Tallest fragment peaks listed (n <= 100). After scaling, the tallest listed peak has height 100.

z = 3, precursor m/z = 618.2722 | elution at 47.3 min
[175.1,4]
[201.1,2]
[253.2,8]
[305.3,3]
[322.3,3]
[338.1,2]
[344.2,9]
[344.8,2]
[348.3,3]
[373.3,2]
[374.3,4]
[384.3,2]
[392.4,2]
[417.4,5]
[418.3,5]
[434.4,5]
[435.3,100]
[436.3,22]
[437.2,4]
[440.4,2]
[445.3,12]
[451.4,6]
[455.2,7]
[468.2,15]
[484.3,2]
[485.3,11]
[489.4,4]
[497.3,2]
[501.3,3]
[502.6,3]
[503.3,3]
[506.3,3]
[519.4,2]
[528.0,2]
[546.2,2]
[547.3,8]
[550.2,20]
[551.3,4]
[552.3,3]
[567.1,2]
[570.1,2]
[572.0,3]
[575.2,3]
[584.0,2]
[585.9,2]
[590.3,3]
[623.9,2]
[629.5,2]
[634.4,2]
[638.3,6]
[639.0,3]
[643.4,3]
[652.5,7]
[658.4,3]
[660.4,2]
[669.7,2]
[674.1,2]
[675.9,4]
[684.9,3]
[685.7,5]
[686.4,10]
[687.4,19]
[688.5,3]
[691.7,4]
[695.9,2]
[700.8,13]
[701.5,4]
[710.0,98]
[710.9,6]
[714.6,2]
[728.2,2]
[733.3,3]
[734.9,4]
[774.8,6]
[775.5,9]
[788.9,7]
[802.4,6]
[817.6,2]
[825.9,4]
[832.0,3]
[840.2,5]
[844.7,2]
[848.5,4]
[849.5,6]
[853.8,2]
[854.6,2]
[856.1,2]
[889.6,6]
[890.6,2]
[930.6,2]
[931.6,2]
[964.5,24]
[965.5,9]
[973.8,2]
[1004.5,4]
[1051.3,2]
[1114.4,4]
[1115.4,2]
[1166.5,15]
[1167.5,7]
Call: (itraq8)-YW(diox)YDSDHDPYR (prob. 0.90)
Monoisotopic mass: 1851.8007 Da
Error: -3.2 ppm
Intensity explained: 59%
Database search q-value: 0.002
Observed mass: 1851.795 Da
Stretches of unproven order: none
Annotation:
y1: 175.1
y2: 338.1
y5^2: 344.2
y3: 435.3
y3 iso1: 436.3
y7^2: 445.3
b1: 468.2
y4: 550.2
y4 iso1: 551.3
a2: 658.4
b2: 686.4
y5: 687.4
y5 iso1: 688.5
b8-H2O^2: 700.8
b8^2: 710.0
y6: 802.4
b3: 849.5
b4: 964.5
b4 iso1: 965.5
y8: 1004.5
b6: 1166.5

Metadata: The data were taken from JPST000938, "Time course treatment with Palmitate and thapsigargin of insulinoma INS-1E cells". The sample was taken from Rattus rattus. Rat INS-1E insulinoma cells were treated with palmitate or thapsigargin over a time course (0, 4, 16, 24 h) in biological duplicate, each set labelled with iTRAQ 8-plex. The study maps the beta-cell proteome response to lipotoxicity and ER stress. Recorded for this sample: material: INS-1E insulinoma cells; strain: INS-1E. Digestion was done with trypsin. How were the spectra acquired? On LTQ Orbitrap Velos, using CID. The fragment scans are low resolution (about ±0.5 m/z).